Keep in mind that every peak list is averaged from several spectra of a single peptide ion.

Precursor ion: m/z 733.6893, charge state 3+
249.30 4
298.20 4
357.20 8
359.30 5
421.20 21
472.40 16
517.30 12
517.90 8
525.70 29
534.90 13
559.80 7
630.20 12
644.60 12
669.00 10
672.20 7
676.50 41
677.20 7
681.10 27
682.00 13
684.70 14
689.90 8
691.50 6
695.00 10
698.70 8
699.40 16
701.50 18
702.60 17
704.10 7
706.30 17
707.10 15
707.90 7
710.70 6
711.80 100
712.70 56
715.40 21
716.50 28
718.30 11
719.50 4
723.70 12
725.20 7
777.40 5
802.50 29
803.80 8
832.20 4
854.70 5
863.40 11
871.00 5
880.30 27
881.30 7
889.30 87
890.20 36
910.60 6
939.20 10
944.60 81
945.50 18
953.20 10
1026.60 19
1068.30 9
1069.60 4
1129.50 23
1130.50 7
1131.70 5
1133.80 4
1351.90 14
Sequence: M[+15.9949]M[+15.9949]QPSIKPADEHSAGDIIAR [0.99]
Modified residues: oxidation on M1 and oxidation on M2
Calculated monoisotopic mass: 2198.0460 Da
Intensity explained: 25%
Backbone bonds with an ion: 9 of 19
Protein: Protein phosphatase CheZ (cheZ, P0A9H9)
Taxon: Escherichia coli
Peak labels: 359.30 y(3)+ | 472.40 y(4)+ | 534.90 y(10)++ | 676.50 y(13)++ | 684.70 y(19)+++ | 699.40 b(12)++ | 715.40 y(7)+ | 802.50 y(8)+ | 889.30 y(17)++ | 953.20 y(18)++ | 1026.60 y(19)++

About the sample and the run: The analysed material came from Escherichia coli. Spectra were acquired by CID fragmentation. MS2 resolution: low (0.5 m/z tolerance).